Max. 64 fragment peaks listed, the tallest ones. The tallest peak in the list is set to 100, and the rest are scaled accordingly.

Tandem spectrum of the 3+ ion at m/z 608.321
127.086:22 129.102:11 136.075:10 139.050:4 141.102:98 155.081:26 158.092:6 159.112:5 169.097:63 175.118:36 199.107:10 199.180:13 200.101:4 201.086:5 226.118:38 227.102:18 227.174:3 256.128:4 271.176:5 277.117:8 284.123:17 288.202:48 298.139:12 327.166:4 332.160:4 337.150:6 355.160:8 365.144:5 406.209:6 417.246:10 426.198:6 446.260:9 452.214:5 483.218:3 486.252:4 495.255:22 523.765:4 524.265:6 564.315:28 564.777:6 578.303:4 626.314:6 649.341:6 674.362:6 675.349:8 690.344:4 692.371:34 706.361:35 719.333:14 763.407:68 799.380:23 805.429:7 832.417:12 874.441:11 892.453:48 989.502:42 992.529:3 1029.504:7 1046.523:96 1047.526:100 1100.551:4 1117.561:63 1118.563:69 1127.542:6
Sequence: GKSDPYAIVSVGAQQFR (99%)
Modified residues: none
Formula: C81H127N23O25
Intensity explained: 20%
Cleavages seen: 8 of 16
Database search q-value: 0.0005
Precursor neutral mass: 1821.941 Da
Peak assignments:
| m/z | ion |
|---|---|
| 136.075 | Y immonium |
| 158.092 | y1-NH3 |
| 169.097 | b2-NH3 |
| 175.118 | y1 |
| 256.128 | b3-NH3 |
| 332.160 | internal PYA |
| 578.303 | y4 |
| 649.341 | y5 |
| 706.361 | y6 |
| 719.333 | b7 |
| 805.429 | y7 |
| 832.417 | b8 |
| 892.453 | y8 |
| 1100.551 | b11-NH3 |

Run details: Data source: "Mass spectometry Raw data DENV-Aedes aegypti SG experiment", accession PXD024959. The study's record names Aedes aegypti and Dengue virus. The peptides result from digestion with trypsin.